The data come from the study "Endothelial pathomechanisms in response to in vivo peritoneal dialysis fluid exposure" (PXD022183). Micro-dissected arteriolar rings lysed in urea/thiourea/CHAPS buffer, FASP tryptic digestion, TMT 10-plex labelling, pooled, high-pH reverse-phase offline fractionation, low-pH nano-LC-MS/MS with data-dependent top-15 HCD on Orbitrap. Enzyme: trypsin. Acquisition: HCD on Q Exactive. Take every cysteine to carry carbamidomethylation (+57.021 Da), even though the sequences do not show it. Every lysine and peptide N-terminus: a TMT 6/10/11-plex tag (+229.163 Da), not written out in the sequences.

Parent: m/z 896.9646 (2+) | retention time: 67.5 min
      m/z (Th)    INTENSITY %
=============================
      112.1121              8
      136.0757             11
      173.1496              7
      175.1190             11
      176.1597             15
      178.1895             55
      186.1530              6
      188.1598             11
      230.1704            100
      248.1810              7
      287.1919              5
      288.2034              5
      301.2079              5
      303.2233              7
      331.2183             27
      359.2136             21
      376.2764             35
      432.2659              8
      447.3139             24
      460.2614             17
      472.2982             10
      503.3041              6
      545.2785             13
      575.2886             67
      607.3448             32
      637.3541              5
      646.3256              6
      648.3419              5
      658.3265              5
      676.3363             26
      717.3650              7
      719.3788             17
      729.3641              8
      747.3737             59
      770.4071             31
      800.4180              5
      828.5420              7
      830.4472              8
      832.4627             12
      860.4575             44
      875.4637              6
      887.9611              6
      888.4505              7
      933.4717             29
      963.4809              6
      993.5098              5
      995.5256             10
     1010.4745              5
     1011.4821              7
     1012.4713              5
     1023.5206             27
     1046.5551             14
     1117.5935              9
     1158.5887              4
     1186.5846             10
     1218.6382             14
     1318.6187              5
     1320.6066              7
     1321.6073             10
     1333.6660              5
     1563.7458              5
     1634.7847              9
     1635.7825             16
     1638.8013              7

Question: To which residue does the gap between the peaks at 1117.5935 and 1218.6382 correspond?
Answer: The gap amounts to 101.0447; the matching residue is threonine (T) at residue mass 101.0477.

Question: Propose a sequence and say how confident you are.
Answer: TEDTALYYCAK [99%]

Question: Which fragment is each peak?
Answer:
376.2764	y1
447.3139	y2
607.3448	y3
770.4071	y4
933.4717	y5
1046.5551	y6
1117.5935	y7
1218.6382	y8
1333.6660	y9
331.2183	b1
460.2614	b2
575.2886	b3
676.3363	b4
747.3737	b5
860.4575	b6
1023.5206	b7
1186.5846	b8
658.3265	b4-H2O
729.3641	b5-H2O
303.2233	a1
432.2659	a2
648.3419	a4
719.3788	a5
832.4627	a6
995.5256	a7
1158.5887	a8
887.9611	parent-H2O^2
888.4505	parent-NH3^2
136.0757	immonium Y
230.1704	tag ion

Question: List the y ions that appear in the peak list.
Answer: y1, y2, y3, y4, y5, y6, y7, y8 and y9.

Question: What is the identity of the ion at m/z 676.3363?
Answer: That's b4 at m/z 676.3363, in other words the first 4 residues (TEDT), charge 1+.

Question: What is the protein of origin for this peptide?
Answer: Immunoglobulin heavy variable 3-43 (IGHV3-43, A0A0B4J1X8), residues 107 to 117.